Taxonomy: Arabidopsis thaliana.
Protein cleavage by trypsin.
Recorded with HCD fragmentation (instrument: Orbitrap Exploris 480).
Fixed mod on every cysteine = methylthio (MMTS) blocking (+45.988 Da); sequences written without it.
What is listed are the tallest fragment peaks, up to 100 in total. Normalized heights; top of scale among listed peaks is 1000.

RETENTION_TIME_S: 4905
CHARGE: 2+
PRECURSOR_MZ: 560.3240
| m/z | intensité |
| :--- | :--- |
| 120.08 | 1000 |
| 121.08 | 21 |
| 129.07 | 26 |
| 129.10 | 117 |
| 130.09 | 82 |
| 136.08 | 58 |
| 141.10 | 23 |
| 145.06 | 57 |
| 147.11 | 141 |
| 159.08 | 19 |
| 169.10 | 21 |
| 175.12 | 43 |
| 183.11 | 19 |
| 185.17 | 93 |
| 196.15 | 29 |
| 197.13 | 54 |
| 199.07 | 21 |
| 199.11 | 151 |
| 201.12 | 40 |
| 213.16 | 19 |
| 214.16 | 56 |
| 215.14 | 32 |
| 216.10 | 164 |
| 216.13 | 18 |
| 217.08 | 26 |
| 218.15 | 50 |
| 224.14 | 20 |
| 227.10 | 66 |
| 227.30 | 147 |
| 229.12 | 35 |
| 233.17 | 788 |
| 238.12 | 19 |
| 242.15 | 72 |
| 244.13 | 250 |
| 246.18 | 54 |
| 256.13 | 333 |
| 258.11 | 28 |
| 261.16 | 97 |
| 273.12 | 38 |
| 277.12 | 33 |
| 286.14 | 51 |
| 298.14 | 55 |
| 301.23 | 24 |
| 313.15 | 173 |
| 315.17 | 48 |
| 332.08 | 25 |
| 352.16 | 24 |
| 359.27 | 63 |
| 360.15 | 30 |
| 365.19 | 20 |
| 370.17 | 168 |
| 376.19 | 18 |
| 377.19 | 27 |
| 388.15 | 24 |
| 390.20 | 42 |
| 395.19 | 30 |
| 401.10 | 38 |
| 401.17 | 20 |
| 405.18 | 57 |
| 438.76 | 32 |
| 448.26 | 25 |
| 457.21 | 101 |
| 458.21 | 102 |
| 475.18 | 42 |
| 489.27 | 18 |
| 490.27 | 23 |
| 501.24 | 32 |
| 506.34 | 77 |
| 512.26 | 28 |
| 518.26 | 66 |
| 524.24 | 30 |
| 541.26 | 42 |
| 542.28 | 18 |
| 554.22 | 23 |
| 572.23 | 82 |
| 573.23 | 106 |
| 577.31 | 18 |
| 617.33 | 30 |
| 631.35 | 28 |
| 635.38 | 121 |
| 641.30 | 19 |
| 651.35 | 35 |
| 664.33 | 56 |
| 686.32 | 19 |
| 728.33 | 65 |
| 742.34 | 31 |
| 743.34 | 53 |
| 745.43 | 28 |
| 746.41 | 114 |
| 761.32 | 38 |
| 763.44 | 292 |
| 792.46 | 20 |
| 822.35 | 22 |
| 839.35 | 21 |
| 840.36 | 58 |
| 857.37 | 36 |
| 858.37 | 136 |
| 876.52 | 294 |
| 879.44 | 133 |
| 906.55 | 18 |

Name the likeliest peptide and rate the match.
SGVIQEFLVK
Estimated confidence: 0.99

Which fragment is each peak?
120.08 Imm-F, 876.52 y(7), 763.44 y(6), 244.13 b(3), 147.11 y(1), 635.38 y(5), 129.10 y(1)-H2O, 746.41 y(6)-NH3, 130.09 y(1)-NH3, 506.34 y(4), 518.26 int(IQEF), 359.27 y(3), 145.06 b(2), 405.18 int(QEF), 246.18 y(2), 390.20 int(EFL), 438.76 y(7)++, 745.43 y(6)-H2O, 489.27 int(EFLV), 216.13 a(3)